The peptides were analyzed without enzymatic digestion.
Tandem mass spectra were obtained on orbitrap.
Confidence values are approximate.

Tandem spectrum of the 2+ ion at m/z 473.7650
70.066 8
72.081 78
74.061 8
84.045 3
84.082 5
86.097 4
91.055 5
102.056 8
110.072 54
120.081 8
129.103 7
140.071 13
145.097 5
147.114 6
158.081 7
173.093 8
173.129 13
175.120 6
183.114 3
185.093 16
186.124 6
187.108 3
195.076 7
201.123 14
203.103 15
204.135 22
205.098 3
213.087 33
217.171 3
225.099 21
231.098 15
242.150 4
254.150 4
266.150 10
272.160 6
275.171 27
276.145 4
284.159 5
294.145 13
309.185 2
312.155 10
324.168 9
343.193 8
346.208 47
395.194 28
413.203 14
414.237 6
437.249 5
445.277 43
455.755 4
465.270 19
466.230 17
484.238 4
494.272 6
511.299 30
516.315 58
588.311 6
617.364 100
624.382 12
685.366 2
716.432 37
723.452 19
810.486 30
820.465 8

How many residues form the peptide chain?
10 residues.

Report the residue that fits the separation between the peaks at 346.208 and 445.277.
It works out to 99.069, which fits valine (V) (residue mass 99.068).

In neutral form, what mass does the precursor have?
945.515 Da, from (m/z − 1.00728) × 2.

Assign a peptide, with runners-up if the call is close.
ETVTAVAAGK
Probability: 0.99
Not ruled out: none

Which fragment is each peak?
72.081 → imm V
74.061 → imm T
84.045 → imm E-H2O
84.082 → imm K-NH3
102.056 → a1
129.103 → y1-H2O
145.097 → internal TA-CO
147.114 → y1
173.093 → internal TA
173.129 → internal TV-CO
183.114 → internal TV-H2O
186.124 → y2-H2O
187.108 → y2-NH3
201.123 → internal TV
203.103 → a2
204.135 → y2
213.087 → b2-H2O
231.098 → b2
242.150 → internal AVA
254.150 → internal VTA-H2O
272.160 → internal VTA
275.171 → y3
309.185 → y7 2+
312.155 → b3-H2O
346.208 → y4
413.203 → b4-H2O
445.277 → y5
484.238 → b5-H2O
516.315 → y6
617.364 → y7
716.432 → y8

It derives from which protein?
Tripartite motif-containing protein 2 (TRIM2, Q9C040), residues 105 to 114.

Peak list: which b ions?
b2.

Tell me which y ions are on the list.
y1, y2, y3, y4, y5, y6, y7 and y8.